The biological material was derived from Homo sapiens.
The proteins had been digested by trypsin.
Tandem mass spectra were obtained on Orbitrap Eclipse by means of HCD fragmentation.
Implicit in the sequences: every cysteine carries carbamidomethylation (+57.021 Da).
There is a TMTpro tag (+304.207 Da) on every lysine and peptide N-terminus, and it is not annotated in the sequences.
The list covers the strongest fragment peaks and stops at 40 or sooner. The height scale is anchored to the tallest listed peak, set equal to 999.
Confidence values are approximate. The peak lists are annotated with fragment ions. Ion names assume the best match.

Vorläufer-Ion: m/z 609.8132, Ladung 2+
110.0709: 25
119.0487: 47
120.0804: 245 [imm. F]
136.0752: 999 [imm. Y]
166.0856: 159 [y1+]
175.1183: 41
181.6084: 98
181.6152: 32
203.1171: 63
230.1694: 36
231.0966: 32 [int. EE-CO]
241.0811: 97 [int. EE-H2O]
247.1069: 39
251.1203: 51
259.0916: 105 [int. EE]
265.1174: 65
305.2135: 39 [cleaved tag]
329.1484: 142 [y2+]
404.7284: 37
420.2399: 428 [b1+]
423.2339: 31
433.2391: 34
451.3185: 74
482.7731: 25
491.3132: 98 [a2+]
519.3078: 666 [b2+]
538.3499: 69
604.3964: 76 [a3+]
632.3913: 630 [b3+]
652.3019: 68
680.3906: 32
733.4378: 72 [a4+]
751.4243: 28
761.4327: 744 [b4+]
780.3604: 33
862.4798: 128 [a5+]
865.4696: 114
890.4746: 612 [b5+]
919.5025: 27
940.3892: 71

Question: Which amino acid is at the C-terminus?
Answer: Phenylalanine (F).

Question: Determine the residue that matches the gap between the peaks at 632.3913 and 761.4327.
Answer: The residue matching the gap of 129.0414 is glutamate (E), residue mass 129.0426.

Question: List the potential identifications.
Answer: DVIEEYF [99%]

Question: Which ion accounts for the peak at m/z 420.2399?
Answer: m/z 420.2399 is identified as b1+, representing the first residue (D), charge 1+.

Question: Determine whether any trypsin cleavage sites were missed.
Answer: No missed sites.

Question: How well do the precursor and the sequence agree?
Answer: Using the theoretical m/z of 609.8143, one obtains an error of -1.8 ppm.

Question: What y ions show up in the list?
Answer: y1 and y2.